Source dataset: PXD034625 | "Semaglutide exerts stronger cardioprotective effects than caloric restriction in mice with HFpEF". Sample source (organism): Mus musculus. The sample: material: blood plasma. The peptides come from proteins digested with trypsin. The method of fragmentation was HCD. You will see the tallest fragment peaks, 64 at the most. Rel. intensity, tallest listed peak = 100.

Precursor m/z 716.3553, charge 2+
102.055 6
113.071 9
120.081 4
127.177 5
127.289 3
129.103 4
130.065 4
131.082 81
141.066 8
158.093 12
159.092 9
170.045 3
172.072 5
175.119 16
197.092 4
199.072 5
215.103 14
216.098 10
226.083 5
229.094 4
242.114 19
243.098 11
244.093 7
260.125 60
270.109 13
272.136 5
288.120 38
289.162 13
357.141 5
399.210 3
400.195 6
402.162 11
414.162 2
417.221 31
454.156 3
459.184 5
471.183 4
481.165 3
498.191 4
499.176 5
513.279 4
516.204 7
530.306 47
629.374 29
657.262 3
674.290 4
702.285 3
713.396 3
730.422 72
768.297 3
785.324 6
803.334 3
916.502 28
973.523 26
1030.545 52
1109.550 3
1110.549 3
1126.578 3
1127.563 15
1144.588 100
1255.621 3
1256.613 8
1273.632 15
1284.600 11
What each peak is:
175.119  y1
289.162  y2
417.221  y3
530.306  y4
629.374  y5
730.422  y6
916.502  y7
973.523  y8
1030.545  y9
1144.588  y10
1273.632  y11
288.120  b2
402.162  b3
459.184  b4
516.204  b5
702.285  b6
803.334  b7
158.093  y1-17
272.136  y2-17
399.210  y3-18
400.195  y3-17
513.279  y4-17
713.396  y6-17
1126.578  y10-18
1127.563  y10-17
1255.621  y11-18
1256.613  y11-17
270.109  b2-18
498.191  b5-18
499.176  b5-17
785.324  b7-18
131.082  a1
260.125  a2
674.290  a6
172.072  NG internal
216.098  EN-28 internal
226.083  EN-18 internal
229.094  NGG internal
244.093  EN internal
102.055  Imm-E
159.092  Imm-W
Best match: (cam)-TENGGWTVIQNR (0.65); else other (0.35)